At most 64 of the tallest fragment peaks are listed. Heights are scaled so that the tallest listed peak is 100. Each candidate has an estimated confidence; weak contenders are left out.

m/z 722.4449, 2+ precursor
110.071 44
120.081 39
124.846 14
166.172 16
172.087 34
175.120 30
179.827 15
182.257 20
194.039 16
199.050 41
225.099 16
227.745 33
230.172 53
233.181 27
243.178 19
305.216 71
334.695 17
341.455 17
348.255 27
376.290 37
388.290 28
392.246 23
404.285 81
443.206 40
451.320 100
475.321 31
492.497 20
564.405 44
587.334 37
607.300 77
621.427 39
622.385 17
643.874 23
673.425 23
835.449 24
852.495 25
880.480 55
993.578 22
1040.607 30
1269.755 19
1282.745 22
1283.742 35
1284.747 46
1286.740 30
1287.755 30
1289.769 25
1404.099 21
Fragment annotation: 451.320 [y1+ +K[TMTpro]] | 564.405 [y2+ +I] | 1040.607 [y7+] | 404.285 [b1+ +[TMTpro]-V] | 475.321 [b2+ +A] | 622.385 [b3+ +F] | 880.480 [b6+ +SGN] | 993.578 [b7+ +I] | 376.290 [a1+] | 852.495 [a6+] | 120.081 [imm(F)] | 305.216 [tag ion]
Candidate peptides:
#1 [TMTpro]-VAFSGNIK[TMTpro]	90%
PTMs: a TMTpro tag on the N-terminus and a TMTpro tag on K8 | Chemical formula: C54[13C]14H112N12[15N]4O17 | Calculated monoisotopic mass: 1442.8742 Da | Precursor mass error: +0.7 ppm | Backbone bonds with an ion: 5 of 7 | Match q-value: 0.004 | Organism: Homo sapiens | Stretches of unproven order: S4-N6

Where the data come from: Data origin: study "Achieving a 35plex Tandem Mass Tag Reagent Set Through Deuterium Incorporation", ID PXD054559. The sample under study is from Homo sapiens. Recorded for this sample: material: cells. Proteolysis: trypsin. Peptides were fragmented with HCD.